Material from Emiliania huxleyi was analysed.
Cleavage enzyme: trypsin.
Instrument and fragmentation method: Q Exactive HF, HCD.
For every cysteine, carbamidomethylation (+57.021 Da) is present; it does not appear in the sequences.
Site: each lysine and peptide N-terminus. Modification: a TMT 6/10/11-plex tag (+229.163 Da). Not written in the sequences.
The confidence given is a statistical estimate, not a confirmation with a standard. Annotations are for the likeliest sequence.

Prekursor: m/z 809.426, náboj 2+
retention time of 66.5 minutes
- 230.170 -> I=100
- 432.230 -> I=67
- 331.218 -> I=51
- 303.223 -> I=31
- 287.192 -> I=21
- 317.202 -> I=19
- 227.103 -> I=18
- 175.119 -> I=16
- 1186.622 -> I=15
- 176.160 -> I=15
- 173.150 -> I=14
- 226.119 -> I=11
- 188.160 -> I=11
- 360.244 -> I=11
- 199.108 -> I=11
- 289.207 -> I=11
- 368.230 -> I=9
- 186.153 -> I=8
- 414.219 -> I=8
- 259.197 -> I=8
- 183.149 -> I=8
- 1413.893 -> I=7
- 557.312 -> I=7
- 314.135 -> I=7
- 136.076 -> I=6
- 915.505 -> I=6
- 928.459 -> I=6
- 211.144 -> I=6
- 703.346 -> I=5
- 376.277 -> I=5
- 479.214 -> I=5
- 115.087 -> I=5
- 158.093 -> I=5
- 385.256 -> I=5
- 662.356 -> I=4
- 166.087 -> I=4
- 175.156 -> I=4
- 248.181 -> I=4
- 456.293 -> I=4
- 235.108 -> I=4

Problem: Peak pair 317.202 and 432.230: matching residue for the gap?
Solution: The interval measures 115.028 and matches aspartate (D), residue mass 115.027.

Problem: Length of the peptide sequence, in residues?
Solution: 13 residues long.

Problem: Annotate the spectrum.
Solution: imm Y at 136.076, y1-NH3 at 158.093, y1 at 175.119, whole tag at 230.170, a1 at 289.207, b1 at 317.202, y3-NH3 at 368.230, y3 at 385.256, b2-H2O at 414.219, b2 at 432.230, y4 at 456.293, b5 at 703.346, y8 at 915.505, b7 at 928.459, y11 at 1186.622

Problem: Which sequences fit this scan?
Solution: SDPSSPQYAAPLR - 0.99

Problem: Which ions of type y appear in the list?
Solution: y1, y3, y4, y8 and y11.